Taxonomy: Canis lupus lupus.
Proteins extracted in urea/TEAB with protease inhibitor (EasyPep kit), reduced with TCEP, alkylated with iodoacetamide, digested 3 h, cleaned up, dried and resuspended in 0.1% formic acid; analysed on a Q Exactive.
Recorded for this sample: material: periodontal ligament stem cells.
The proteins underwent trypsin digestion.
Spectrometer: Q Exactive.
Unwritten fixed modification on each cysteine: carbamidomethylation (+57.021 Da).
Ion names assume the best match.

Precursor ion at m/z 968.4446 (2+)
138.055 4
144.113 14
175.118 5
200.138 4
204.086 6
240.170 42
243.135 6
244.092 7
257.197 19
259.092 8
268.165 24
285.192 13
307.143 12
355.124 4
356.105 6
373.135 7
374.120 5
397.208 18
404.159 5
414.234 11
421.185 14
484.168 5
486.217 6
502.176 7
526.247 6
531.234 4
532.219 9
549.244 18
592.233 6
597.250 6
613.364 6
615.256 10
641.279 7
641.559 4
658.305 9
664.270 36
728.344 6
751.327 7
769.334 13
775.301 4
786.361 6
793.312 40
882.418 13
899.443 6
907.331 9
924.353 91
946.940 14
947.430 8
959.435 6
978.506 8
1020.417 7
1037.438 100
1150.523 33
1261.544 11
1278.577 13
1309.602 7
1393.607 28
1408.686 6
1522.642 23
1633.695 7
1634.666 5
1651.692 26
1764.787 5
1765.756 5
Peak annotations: y2 +CK = 307.143 | y3 +N = 421.185 | y4 +Q = 549.244 | y5 +D = 664.270 | y6 +E = 793.312 | y7 +M = 924.353 | y8 +I = 1037.438 | y9 +I = 1150.523 | y10 +Q = 1278.577 | y11 +D = 1393.607 | y12 +E = 1522.642 | y13 +E = 1651.692 | y14 +L = 1764.787 | b2 +K(carb)L = 285.192 | b3 +E = 414.234 | b5 +ED = 658.305 | b6 +Q = 786.361 | b7 +I = 899.443 | y3-17 = 404.159 | y4-18 = 531.234 | y4-17 = 532.219 | y6-18 = 775.301 | y7-17 = 907.331 | y8-17 = 1020.417 | y10-17 = 1261.544 | y13-17 = 1634.666 | b2-17 = 268.165 | b3-17 = 397.208 | b4-17 = 526.247 | b5-17 = 641.279 | b6-17 = 769.334 | b7-17 = 882.418 | a1 = 144.113 | a2 = 257.197 | precursor-18^2+ = 959.435 | LE internal = 243.135 | DQ internal = 244.092 | EE internal = 259.092 | EDQ-18 internal = 355.124 | EED-18 internal = 356.105 | EDQ internal = 373.135 | EED internal = 374.120 | EDQI internal = 486.217 | EEDQ internal = 502.176
Assignment: K(carb)LEEDQIIMEDQNCK, probability 0.70 / (carb)-KLEEDQIIMEDQNCK, probability 0.20
Protein match: Myosin-9 (MYH9, Q258K2) | Location: 975-989 | Organism: Canis lupus | Measured neutral mass: 1934.875 Da